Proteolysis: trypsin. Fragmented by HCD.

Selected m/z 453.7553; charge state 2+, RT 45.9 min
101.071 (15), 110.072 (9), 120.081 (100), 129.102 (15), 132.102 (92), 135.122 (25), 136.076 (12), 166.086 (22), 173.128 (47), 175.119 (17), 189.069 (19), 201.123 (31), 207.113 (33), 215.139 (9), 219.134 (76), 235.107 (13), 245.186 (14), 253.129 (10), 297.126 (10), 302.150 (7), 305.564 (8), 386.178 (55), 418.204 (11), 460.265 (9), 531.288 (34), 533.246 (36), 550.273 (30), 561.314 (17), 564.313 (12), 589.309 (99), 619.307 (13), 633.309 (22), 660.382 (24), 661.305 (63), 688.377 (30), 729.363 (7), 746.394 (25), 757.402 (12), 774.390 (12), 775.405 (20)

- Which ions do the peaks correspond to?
  120.081 [imm(F)] | 589.309 [b5] | 132.102 [y1] | 219.134 [y2] | 201.123 [y2-H2O] | 688.377 [b6] | 660.382 [a6] | 775.405 [b7] | 561.314 [a5] | 757.402 [b7-H2O] | 460.265 [b4]

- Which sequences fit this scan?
  GRVFEVSL
Probability correct: 95%

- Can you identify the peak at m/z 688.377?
  The ion b6 accounts for m/z 688.377: the first 6 residues (GRVFEV), charge 1+.

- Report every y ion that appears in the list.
  y1 and y2.